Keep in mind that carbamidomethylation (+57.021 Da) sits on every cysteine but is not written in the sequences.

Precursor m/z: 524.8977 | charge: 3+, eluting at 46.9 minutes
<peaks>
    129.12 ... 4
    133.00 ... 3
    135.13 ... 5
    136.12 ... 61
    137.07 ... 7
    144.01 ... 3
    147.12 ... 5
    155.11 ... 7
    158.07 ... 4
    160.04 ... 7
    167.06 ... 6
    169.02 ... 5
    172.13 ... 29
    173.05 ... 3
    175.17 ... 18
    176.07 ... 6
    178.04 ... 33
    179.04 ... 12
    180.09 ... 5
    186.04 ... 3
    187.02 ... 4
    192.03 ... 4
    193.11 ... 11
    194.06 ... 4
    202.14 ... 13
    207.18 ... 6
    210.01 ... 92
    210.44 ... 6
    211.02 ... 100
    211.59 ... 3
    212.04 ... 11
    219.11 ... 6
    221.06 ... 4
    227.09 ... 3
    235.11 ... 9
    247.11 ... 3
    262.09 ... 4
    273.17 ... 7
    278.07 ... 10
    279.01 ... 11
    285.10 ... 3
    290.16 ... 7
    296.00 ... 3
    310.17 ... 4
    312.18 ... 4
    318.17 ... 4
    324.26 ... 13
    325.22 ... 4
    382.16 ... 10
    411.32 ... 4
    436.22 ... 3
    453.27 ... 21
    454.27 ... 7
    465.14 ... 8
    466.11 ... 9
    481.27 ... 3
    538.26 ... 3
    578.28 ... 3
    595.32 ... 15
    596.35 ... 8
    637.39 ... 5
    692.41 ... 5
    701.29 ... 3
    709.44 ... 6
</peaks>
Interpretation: YAM[Oxidation]VYGYNAAYDR (99%)
Chemical formula: C71H97N17O22S
Theoretical neutral mass: 1571.6715 Da
Mass error: -0.1 ppm
Cleavages seen: 9 of 12
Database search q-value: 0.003
Stretches of unproven order: Y1-A2, Y5-G6
Identified fragments: 136.12 -> Y immonium, 158.07 -> y1-NH3+, 175.17 -> y1+, 207.18 -> a2+, 235.11 -> b2+, 273.17 -> y2-NH3+, 290.16 -> y2+, 382.16 -> b3+, 453.27 -> y3+, 454.27 -> y3+ M+1, 481.27 -> b4+, 578.28 -> y5-NH3+, 595.32 -> y5+, 701.29 -> b6+, 709.44 -> y6+

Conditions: Peptides were generated by digestion with trypsin. Fragment ions were generated by HCD. Expect fragment mass errors of up to 0.5 m/z.